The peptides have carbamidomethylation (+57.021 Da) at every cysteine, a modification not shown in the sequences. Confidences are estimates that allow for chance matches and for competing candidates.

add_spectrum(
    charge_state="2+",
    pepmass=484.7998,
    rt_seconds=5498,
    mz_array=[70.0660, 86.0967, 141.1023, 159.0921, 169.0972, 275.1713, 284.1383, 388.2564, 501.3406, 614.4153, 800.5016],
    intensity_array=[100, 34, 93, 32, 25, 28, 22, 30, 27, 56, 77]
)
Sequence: APWLLLGAK
Match probability: 99%
Modified residues: none
Monoisotopic mass: 967.5855 Da
Matched intensity: 100%
Precursor neutral mass: 967.585 Da
Marked peaks: 70.0660: immonium P, 86.0967: immonium L/I, 141.1023: a2, 159.0921: immonium W, 169.0972: b2, 275.1713: y3, 284.1383: int(PW), 388.2564: y4, 501.3406: y5, 614.4153: y6, 800.5016: y7

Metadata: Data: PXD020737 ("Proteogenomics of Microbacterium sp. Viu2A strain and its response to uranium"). Taxon: Microbacterium sp. Sample conditions: strain: Viu2A. Protein cleavage by trypsin. Source instrument: Q Exactive HF.